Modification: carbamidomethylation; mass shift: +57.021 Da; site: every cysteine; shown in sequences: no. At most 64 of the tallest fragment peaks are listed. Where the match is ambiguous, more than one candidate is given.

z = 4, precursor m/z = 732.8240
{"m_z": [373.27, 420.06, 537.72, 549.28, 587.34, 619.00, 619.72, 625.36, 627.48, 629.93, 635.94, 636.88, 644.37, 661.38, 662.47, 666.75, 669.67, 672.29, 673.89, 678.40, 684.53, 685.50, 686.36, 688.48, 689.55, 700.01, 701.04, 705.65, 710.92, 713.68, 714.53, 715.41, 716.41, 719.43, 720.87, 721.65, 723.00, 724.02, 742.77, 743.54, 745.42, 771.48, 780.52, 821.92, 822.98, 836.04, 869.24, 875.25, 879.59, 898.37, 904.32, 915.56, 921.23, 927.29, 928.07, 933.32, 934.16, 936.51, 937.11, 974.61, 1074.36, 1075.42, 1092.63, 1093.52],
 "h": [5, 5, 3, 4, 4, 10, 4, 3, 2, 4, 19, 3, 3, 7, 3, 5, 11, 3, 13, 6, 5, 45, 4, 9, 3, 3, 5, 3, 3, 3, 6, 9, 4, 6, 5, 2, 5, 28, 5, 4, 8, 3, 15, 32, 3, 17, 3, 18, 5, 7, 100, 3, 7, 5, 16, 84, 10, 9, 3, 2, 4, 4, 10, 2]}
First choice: MSSCPVHDCPSWDPERLEPVETGSR, 99%
Modified residues: only the fixed ones; Molecular formula: C121H186N36O43S3; Theoretical neutral mass: 2927.2637 Da; Precursor mass error: +1.1 ppm; Explained intensity: 57%; Bonds covered: 10 of 24; Measured neutral mass: 2927.267 Da; Residues whose order the peaks leave open: P5-C9, W12-D13, P14-E18, P19-V20, E21-R25
Labelled peaks: 904.32 -> y(23)^3, 933.32 -> y(24)^3, 685.50 -> y(12)^2, 821.92 -> y(21)^3, 875.25 -> y(22)^3, 836.04 -> y(14)^2, 928.07 -> y(16)^2, 780.52 -> b(13)^2, 1092.63 -> b(18)^2, 619.00 -> y(16)^3, 745.42 -> y(7), 879.59 -> y(15)^2, 1074.36 -> b(9), 549.28 -> y(5)

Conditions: The sample: run type: standard; material: synthetic tryptic peptide pool. The instrument in this experiment was Orbitrap Fusion ETD; ions were fragmented by CID. Fragments were measured at unit resolution, so match them within 0.5 m/z. No biological sample was used; the peptides were synthesised.